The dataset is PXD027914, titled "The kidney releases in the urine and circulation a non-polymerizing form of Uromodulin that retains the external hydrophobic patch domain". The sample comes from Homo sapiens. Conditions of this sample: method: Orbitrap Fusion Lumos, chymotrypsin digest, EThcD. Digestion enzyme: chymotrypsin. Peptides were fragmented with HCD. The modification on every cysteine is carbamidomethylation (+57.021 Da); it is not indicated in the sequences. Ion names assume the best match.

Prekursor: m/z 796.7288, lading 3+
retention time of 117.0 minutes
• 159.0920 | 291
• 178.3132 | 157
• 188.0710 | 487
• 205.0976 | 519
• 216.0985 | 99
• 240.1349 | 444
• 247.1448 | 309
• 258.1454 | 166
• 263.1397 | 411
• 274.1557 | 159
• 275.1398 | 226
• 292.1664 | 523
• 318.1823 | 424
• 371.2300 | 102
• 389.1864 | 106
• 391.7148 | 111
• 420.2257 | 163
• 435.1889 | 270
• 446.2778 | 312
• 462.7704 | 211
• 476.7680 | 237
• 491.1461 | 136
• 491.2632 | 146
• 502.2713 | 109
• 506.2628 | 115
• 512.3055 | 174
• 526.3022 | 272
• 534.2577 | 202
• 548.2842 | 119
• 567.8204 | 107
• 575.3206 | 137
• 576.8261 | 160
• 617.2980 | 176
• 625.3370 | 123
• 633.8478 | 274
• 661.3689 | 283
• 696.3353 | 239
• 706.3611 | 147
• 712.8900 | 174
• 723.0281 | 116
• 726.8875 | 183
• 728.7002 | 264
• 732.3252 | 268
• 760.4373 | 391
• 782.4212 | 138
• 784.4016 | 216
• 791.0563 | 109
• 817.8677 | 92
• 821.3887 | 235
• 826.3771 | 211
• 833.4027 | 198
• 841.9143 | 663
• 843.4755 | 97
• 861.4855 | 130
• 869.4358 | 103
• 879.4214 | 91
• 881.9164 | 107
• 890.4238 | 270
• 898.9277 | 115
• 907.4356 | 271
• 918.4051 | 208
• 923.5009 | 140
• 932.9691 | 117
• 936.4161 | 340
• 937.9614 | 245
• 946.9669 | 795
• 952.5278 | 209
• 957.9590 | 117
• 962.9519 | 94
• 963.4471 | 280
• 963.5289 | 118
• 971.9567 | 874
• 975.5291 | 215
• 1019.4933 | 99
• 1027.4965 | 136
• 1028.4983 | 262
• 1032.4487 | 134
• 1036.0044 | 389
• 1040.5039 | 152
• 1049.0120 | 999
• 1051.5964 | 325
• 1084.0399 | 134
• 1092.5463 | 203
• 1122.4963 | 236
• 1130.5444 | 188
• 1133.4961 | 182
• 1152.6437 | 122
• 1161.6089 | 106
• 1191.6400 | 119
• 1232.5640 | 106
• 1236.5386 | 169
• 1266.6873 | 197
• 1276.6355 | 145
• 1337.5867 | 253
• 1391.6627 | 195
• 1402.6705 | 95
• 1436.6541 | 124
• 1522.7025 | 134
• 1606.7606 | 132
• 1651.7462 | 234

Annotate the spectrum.
205.0976 = y1 +W, 318.1823 = y2 +I, 446.2778 = y3 +K, 575.3206 = y4 +E, 706.3611 = y5 +M, 821.3887 = y6 +D, 936.4161 = y7 +D, 1122.4963 = y8 +W, 1236.5386 = y9 +N, 1337.5867 = y10 +T, 879.4214 = y14^2+, 1049.0120 = y17^2+ +PIE, 1130.5444 = y18^2+ +Y, 292.1664 = b2 +KY, 1051.5964 = b9, 526.3022 = b9^2+, 1152.6437 = b10 +T, 576.8261 = b10^2+, 1266.6873 = b11 +N, 633.8478 = b11^2+, 726.8875 = b12^2+ +W, 784.4016 = b13^2+ +D, 841.9143 = b14^2+ +D, 907.4356 = b15^2+ +M, 971.9567 = b16^2+ +E, 1036.0044 = b17^2+ +K, 1092.5463 = b18^2+ +I, 918.4051 = y7-H2O, 1040.5039 = y17-NH3^2+, 274.1557 = b2-H2O, 275.1398 = b2-NH3, 567.8204 = b10-H2O^2+, 625.3370 = b11-NH3^2+, 833.4027 = b14-NH3^2+, 898.9277 = b15-NH3^2+, 962.9519 = b16-H2O^2+, 963.4471 = b16-NH3^2+, 1027.4965 = b17-NH3^2+, 1084.0399 = b18-NH3^2+, 791.0563 = prec-NH3^3+, 216.0985 = int(TN), 240.1349 = int(EK-H2O), 258.1454 = int(EK), 371.2300 = int(EKI), 389.1864 = int(MEK), 491.1461 = int(DDME), 502.2713 = int(MEKI), 159.0920 = W immonium

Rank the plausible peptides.
1. KYPIEHGIITNWDDMEKIW: 0.99

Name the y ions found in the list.
y1, y2, y3, y4, y5, y6, y7, y8, y9, y10, y14, y17 and y18.